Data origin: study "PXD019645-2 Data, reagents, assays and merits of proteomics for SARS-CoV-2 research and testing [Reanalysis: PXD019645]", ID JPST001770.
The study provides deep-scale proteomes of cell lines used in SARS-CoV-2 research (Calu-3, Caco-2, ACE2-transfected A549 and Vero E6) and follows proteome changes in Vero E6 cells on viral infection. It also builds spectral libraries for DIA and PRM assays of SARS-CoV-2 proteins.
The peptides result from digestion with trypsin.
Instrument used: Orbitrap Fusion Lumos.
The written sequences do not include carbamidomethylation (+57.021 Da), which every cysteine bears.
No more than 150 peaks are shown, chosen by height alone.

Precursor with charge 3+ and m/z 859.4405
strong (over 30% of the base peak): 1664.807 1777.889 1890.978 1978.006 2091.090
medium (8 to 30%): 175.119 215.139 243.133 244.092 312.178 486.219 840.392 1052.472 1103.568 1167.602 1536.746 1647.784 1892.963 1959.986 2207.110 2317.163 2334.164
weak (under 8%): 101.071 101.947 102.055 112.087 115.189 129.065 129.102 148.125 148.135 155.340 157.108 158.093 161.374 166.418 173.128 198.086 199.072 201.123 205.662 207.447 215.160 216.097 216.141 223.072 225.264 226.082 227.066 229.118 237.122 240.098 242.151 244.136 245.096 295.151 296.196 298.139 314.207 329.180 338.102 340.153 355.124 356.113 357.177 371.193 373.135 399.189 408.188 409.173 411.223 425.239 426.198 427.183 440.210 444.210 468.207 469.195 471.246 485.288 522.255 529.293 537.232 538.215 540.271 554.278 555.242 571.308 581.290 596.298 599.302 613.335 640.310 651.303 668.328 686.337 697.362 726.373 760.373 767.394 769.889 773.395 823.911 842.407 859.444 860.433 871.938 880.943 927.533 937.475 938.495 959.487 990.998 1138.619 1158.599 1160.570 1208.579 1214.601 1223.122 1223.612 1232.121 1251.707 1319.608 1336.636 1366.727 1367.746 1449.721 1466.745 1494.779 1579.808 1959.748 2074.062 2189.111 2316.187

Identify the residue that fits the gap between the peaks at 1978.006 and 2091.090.
The gap amounts to 113.084; the matching residue is leucine or isoleucine (L/I) at residue mass 113.084.

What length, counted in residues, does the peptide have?
23 residues in total.

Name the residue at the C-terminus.
Arginine (R).

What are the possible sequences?
LEQDLSIIQSIQRPDAEGAAEHR
P(correct): 99%

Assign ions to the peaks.
101.071 -> Q immonium, 102.055 -> E immonium, 112.087 -> R-NH3 immonium, 129.065 -> int GA, 157.108 -> y_1-H2O, 158.093 -> y_1-NH3, 173.128 -> int LS-CO, 175.119 -> y_1, 198.086 -> int QS-H2O, 201.123 -> int LS, 215.139 -> a_2, 216.097 -> int QS, 216.141 -> a_2 iso1, 229.118 -> int DL, 242.151 -> int IQ, 243.133 -> b_2, 244.092 -> int QD, 244.136 -> b_2 iso1, 245.096 -> int QD iso1, 295.151 -> y_2-NH3, 296.196 -> int LSI-H2O, 312.178 -> y_2, 314.207 -> int LSI, 329.180 -> int IQS, 355.124 -> int EQD-H2O, 357.177 -> int QDL, 371.193 -> b_3, 373.135 -> int EQD, 444.210 -> int QDLS, 468.207 -> b_4-H2O, 469.195 -> b_4-NH3, 486.219 -> b_4, 571.308 -> a_5, 581.290 -> b_5-H2O, 599.302 -> b_5, 640.310 -> y_6, 668.328 -> b_6-H2O, 686.337 -> b_6, 760.373 -> y_14-NH3++, 823.911 -> y_15-H2O++, 840.392 -> y_8, 859.444 -> precursor+++, 880.943 -> y_16-NH3++, 937.475 -> y_17-NH3++, 1052.472 -> y_10, 1103.568 -> y_20++, 1158.599 -> y_21-H2O++, 1167.602 -> y_21++, 1208.579 -> y_11, 1223.122 -> y_22-H2O++, 1232.121 -> y_22++, 1319.608 -> y_12-NH3, 1336.636 -> y_12, 1449.721 -> y_13, 1536.746 -> y_14, 1647.784 -> y_15-NH3, 1664.807 -> y_15, 1777.889 -> y_16, 1890.978 -> y_17, 1959.986 -> y_18-H2O, 1978.006 -> y_18, 2074.062 -> y_19-NH3, 2091.090 -> y_19, 2189.111 -> y_20-NH3, 2316.187 -> y_21-H2O, 2317.163 -> y_21-NH3, 2334.164 -> y_21

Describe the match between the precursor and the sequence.
Using the theoretical m/z of 859.4403, one obtains an error of +0.2 ppm.

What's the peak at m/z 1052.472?
The identity of the m/z 1052.472 peak is y_10: the last 10 residues (PDAEGAAEHR), charge 1+.

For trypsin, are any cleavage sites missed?
No.